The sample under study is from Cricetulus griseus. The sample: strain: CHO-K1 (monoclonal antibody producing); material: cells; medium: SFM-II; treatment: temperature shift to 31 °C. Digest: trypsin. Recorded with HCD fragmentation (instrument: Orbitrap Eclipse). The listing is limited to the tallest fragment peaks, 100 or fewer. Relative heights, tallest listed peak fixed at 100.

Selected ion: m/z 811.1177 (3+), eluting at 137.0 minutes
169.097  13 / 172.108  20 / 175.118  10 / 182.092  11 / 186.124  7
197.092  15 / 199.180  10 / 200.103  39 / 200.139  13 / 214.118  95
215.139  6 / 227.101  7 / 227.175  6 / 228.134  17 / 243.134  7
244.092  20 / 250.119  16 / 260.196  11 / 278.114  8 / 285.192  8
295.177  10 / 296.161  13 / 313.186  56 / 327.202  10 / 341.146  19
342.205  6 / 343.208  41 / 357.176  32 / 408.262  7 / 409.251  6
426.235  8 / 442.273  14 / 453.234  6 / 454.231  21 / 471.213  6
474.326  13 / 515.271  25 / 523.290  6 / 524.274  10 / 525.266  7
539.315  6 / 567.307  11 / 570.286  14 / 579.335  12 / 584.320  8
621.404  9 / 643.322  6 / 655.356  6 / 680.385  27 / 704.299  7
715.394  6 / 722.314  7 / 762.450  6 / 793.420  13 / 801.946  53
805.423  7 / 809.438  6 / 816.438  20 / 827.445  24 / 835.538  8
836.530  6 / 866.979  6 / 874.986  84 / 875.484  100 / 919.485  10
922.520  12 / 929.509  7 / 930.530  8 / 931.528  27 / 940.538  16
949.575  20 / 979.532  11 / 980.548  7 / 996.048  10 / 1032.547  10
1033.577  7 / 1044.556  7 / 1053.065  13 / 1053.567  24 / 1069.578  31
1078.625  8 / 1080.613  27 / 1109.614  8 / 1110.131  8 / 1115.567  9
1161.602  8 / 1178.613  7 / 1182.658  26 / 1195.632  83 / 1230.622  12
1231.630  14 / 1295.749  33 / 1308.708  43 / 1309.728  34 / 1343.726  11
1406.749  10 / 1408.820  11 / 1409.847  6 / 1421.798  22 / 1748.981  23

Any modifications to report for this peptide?
Nope.

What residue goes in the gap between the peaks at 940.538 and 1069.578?
The residue matching the gap of 129.040 is glutamate (E), residue mass 129.043.

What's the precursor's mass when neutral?
2430.331 Da. Working: subtract the proton mass 1.00728 from the m/z, then multiply by 3.

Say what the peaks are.
175.12 y1, 343.21 y3, 172.11 y3(2+), 442.27 y4, 579.34 y5, 680.39 y6, 827.45 y7, 940.54 y8, 1069.58 y9, 1182.66 y10, 1295.75 y11, 1408.82 y12, 1748.98 y15, 874.99 y15(2+), 931.53 y16(2+), 996.05 y17(2+), 1053.07 y18(2+), 1109.61 y19(2+), 214.12 b2, 327.20 b3, 570.29 b5, 809.44 y7-18, 922.52 y8-18, 1044.56 y18-17(2+), 197.09 b2-17, 186.12 a2, 341.15 PEN internal, 357.18 INE internal, 454.23 NELP internal, 875.48 y15(2+) iso1, 1053.57 y18(2+) iso1

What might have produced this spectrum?
VNINELPENILLELFTHVPAR
Confidence: almost certain
Also possible: none close

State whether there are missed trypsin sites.
Zero missed sites.